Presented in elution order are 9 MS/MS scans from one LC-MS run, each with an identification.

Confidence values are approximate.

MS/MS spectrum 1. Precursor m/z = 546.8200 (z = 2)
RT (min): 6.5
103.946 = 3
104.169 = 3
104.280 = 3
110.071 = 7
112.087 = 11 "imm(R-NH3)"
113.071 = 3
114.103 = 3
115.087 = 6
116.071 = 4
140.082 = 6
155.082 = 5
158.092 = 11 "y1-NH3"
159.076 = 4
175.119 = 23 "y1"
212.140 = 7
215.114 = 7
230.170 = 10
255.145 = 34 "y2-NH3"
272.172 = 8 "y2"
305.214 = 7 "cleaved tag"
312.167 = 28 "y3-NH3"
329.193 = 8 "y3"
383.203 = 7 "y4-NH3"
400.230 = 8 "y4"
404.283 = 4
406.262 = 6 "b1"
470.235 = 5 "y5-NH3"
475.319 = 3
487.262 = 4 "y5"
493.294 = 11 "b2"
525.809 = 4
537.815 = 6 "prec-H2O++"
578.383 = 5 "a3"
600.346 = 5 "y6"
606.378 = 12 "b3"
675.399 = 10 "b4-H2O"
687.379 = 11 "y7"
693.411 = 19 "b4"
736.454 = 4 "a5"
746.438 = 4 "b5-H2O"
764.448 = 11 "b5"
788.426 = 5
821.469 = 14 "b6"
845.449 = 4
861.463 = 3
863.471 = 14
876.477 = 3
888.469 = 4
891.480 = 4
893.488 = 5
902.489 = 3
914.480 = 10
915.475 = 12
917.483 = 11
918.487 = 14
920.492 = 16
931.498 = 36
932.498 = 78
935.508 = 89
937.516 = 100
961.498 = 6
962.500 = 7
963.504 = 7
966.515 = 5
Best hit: [TMTpro]-TSLSAGPR, probability 99%
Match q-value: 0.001
Precursor neutral mass: 1091.625 Da
Stretches of unproven order: none

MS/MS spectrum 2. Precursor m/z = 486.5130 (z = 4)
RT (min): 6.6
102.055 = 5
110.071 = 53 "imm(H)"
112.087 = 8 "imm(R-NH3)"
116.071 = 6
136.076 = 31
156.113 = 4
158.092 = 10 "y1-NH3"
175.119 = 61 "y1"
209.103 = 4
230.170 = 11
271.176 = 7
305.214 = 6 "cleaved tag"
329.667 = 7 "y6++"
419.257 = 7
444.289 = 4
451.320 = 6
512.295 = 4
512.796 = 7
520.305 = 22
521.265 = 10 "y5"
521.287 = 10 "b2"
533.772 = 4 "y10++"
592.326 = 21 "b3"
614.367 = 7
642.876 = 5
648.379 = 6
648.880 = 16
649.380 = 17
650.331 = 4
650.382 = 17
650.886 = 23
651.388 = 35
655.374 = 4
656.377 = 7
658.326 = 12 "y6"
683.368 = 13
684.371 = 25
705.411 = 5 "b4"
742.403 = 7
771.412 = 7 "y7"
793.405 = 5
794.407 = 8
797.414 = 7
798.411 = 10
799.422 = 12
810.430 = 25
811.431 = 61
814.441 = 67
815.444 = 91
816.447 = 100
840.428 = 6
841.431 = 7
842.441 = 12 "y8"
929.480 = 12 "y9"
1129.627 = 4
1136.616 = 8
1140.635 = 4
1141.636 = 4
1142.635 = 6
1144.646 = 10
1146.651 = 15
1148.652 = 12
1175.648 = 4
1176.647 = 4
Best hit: [TMTpro]-TDALTAHSAIHGTTSR, probability 99%
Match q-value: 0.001
Precursor neutral mass: 1942.023 Da
Stretches of unproven order: T1-D2, T5-A6, G12-S15

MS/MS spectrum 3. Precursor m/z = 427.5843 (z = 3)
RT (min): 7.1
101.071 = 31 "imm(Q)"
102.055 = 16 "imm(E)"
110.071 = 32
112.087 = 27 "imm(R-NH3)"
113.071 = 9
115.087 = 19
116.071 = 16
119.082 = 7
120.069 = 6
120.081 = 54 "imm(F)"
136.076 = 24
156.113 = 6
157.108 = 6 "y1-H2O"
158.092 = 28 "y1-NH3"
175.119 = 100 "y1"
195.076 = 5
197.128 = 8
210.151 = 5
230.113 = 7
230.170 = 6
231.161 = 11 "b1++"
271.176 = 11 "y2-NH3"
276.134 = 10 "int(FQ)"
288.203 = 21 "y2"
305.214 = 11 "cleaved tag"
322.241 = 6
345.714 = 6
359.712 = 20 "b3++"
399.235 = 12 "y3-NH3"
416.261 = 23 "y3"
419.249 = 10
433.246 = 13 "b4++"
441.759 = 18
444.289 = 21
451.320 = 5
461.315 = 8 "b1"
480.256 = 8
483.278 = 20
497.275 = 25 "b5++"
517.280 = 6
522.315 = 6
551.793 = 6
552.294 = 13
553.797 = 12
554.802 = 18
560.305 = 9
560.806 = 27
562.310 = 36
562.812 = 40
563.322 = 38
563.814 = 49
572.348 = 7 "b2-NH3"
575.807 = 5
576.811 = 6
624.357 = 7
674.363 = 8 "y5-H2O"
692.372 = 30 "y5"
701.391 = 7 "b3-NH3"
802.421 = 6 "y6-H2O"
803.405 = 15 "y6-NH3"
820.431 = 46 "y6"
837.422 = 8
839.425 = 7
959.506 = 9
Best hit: [TMTpro]-RQEFQIR, probability 99%
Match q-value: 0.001
Precursor neutral mass: 1279.731 Da
Stretches of unproven order: none

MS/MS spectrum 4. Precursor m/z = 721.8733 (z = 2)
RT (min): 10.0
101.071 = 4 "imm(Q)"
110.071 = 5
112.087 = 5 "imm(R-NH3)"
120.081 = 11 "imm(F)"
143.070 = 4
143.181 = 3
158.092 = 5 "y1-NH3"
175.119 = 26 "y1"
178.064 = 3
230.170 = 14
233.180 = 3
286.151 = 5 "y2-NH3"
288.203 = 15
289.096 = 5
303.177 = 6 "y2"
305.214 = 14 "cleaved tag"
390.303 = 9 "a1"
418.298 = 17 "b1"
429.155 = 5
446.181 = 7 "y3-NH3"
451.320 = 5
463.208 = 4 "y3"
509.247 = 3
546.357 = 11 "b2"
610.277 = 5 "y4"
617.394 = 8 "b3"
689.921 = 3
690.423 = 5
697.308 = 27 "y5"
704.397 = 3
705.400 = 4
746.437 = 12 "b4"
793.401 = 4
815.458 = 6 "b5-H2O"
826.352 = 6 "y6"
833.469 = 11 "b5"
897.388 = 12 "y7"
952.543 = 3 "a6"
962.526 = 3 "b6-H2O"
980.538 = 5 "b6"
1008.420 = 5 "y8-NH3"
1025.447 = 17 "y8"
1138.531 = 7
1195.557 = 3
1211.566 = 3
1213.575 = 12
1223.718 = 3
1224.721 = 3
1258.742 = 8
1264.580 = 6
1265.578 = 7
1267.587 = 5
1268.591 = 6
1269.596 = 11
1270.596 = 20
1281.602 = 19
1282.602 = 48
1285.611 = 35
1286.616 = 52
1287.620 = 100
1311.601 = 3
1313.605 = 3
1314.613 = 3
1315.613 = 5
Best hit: [TMTpro]-LQAESFC[Carbamidomethyl]QR, probability 99%
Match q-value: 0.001
Precursor neutral mass: 1441.732 Da
Stretches of unproven order: none

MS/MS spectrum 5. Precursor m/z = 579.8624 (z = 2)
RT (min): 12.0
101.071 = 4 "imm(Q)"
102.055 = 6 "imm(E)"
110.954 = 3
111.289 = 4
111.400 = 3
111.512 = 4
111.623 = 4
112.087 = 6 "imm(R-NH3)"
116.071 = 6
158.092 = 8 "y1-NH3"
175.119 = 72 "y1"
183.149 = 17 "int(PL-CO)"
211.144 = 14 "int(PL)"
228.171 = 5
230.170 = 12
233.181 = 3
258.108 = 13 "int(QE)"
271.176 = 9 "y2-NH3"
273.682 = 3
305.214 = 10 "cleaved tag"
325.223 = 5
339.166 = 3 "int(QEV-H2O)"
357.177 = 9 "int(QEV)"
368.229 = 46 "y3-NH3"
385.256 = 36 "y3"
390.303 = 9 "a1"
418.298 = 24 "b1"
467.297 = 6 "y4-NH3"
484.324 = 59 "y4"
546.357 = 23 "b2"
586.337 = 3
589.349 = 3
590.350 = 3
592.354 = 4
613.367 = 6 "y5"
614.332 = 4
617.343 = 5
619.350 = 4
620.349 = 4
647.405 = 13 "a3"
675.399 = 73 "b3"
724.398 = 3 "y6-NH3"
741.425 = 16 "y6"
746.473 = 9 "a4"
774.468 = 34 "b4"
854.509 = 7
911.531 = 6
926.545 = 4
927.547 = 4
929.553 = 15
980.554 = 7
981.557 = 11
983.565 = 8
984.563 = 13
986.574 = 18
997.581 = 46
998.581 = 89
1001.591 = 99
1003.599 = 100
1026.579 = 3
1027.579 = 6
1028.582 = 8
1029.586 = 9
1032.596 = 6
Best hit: [TMTpro]-LQEVPLR, probability 98%
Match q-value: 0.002
Precursor neutral mass: 1157.710 Da
Stretches of unproven order: P5-L6

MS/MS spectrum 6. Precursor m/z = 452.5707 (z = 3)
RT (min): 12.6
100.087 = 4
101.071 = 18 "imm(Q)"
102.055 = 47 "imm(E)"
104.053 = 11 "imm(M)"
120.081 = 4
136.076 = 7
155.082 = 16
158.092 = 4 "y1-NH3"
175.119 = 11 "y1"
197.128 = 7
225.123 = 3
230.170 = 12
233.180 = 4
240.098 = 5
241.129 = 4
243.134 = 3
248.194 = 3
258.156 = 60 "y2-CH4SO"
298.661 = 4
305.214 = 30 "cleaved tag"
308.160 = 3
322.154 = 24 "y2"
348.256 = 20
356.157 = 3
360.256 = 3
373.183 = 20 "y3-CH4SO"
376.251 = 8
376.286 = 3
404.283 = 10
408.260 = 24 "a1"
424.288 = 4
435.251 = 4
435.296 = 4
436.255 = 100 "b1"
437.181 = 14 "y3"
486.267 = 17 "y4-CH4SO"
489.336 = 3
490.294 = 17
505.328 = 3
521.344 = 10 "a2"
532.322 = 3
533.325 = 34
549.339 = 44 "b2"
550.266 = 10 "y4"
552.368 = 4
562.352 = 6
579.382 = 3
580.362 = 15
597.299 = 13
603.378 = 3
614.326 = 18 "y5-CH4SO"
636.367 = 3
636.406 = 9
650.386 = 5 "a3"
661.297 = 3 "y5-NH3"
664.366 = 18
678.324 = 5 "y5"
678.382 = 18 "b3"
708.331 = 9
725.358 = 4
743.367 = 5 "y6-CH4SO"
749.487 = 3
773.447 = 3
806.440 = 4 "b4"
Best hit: [TMTpro]-MLEQLDM[Oxidation]R, probability 99%
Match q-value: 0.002
Precursor neutral mass: 1354.690 Da
Stretches of unproven order: none

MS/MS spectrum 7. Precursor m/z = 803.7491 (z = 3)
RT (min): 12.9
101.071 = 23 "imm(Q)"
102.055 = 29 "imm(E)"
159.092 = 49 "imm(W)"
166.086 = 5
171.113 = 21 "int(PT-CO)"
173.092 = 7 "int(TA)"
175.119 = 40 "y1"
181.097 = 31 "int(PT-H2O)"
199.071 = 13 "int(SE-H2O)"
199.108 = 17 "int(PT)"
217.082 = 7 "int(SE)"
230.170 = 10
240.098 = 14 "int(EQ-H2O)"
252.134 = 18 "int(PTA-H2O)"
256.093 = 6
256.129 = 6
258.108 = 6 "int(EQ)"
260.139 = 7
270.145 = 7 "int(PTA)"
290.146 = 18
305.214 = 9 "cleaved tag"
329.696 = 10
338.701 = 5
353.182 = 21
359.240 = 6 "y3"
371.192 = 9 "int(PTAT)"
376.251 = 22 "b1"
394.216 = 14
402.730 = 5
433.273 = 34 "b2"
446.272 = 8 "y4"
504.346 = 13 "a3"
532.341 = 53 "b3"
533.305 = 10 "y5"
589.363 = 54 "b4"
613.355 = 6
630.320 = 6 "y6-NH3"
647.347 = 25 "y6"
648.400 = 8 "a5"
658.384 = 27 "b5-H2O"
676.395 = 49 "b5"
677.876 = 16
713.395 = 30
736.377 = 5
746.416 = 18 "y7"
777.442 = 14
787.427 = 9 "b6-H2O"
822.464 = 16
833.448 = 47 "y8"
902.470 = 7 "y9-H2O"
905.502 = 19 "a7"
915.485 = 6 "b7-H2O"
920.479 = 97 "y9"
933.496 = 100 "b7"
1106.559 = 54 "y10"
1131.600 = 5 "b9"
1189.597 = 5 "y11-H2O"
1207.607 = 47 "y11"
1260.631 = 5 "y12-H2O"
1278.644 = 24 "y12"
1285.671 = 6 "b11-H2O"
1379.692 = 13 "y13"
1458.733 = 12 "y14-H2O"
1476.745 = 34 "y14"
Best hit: [TMTpro]-AGVGSEQPTATWSSVNSSALR, probability 99%
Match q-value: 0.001
Precursor neutral mass: 2408.225 Da
Stretches of unproven order: E6-Q7, A19-L20

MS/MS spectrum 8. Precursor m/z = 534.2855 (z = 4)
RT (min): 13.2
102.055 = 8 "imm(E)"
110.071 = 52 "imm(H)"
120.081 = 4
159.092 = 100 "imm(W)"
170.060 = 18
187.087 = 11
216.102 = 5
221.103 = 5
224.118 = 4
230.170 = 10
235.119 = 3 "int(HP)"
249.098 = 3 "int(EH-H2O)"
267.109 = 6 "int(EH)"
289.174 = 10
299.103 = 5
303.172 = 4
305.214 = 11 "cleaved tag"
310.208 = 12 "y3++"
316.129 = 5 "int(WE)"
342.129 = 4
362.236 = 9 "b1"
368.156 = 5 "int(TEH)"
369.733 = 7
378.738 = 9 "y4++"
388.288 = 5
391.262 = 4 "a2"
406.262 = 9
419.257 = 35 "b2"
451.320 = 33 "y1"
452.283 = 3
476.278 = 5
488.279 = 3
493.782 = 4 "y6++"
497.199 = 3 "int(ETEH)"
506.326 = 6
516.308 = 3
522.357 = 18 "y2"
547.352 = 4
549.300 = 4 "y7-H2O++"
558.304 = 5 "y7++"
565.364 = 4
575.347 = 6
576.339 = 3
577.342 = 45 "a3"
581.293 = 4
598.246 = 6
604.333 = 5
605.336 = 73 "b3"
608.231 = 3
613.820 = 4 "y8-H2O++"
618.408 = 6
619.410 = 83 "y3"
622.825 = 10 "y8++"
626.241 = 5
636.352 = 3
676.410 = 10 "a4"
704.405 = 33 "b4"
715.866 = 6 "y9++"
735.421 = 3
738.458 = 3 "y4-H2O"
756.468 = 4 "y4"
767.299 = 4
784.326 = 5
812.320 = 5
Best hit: [TMTpro]-GGWVWEETEHPAK[TMTpro], probability 99%
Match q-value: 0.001
Precursor neutral mass: 2133.113 Da
Stretches of unproven order: T8-E9

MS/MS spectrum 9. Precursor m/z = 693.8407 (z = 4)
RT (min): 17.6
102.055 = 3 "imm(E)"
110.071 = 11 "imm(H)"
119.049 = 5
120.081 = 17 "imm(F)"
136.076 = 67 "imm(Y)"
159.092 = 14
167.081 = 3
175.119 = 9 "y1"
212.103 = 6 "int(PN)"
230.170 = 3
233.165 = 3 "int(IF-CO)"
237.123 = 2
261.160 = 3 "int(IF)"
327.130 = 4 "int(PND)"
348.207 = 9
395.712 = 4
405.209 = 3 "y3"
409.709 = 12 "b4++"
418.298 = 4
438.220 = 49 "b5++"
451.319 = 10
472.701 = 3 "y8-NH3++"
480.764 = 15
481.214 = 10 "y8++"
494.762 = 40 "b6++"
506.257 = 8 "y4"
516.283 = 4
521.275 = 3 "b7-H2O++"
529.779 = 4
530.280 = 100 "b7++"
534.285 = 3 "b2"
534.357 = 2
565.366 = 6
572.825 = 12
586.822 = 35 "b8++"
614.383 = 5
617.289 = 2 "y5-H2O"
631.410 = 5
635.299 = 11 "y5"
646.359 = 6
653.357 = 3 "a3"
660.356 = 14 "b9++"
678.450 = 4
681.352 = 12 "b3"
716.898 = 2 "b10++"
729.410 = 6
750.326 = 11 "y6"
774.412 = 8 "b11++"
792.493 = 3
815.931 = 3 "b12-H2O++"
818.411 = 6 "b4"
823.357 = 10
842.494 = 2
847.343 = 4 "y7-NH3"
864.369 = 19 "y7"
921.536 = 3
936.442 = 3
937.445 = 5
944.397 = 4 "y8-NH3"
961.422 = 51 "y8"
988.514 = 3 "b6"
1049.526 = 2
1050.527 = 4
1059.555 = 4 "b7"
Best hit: [TMTpro]-DNFHGLAIFLDTYPNDETTER, probability 99%
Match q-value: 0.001
Precursor neutral mass: 2771.334 Da
Stretches of unproven order: D1-N2, T12-Y13, T19-E20

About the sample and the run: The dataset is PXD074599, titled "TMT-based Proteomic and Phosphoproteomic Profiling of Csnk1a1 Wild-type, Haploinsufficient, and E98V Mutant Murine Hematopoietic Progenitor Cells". The material is from Mus musculus. The sample: material: hematopoietic progenitor cells; extract: total proteome; mixed genotypes: Csnk1a1 wild type, heterozygous floxed, haploinsufficient, E98V mutant; fraction: 28. Enzyme used for proteolysis: trypsin. Instrument: Orbitrap Exploris 480, HCD.